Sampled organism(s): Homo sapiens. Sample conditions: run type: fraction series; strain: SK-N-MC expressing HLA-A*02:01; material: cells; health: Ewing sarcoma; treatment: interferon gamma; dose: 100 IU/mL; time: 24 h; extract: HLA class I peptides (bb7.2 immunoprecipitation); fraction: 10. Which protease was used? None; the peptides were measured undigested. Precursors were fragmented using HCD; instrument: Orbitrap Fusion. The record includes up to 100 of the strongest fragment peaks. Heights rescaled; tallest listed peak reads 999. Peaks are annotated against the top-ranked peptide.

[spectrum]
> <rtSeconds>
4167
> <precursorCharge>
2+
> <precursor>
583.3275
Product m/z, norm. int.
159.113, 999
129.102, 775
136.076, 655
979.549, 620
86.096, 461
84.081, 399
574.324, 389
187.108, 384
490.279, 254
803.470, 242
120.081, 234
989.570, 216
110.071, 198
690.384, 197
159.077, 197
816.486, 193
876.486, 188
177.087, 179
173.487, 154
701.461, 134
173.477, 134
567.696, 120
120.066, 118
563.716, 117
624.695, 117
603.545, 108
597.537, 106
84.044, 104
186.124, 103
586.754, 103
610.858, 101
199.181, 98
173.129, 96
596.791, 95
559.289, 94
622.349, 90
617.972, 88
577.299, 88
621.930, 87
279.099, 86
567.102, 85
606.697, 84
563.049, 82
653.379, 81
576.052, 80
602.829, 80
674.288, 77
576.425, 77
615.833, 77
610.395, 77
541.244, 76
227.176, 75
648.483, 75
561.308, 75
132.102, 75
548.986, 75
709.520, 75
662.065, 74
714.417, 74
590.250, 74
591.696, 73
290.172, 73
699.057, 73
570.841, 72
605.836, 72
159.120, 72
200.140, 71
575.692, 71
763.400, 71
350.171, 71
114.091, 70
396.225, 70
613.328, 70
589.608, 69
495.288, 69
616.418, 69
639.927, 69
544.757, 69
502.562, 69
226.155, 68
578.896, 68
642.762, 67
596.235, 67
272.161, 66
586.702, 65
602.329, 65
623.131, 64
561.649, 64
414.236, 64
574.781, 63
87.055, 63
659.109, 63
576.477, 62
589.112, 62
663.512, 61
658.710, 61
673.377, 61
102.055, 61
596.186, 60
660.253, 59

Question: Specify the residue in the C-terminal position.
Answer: Threonine, i.e. T.

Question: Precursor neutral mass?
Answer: Computed: 1164.640 Da. Method: (m/z − 1.00728) × 2.

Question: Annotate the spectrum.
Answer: 120.066 y1 +T, 177.087 y2 +G, 290.172 y3 +I, 701.461 y7, 816.486 y8 +D, 979.549 y9 +Y, 490.279 y9^2+, 187.108 b2 +SV, 350.171 b3 +Y, 763.400 b7, 876.486 b8 +L, 989.570 b9 +I, 495.288 b9^2+, 102.055 y1-H2O, 159.077 y2-H2O, 272.161 y3-H2O, 159.113 a2, 574.324 precursor-H2O^2+, 186.124 internal GK, 199.181 internal LL-CO, 227.176 internal LL, 279.099 internal YD, 414.236 internal DGKL, 84.081 immonium K-NH3, 86.096 immonium L/I, 136.076 immonium Y

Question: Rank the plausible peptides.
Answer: SVYDGKLLIGT - 99%

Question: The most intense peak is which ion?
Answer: At m/z 159.113: a2, corresponding to the first 2 residues (SV), charge 1+, minus CO.

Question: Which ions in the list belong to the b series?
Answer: b2, b3, b7, b8 and b9.

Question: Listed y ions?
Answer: y1, y2, y3, y7, y8 and y9.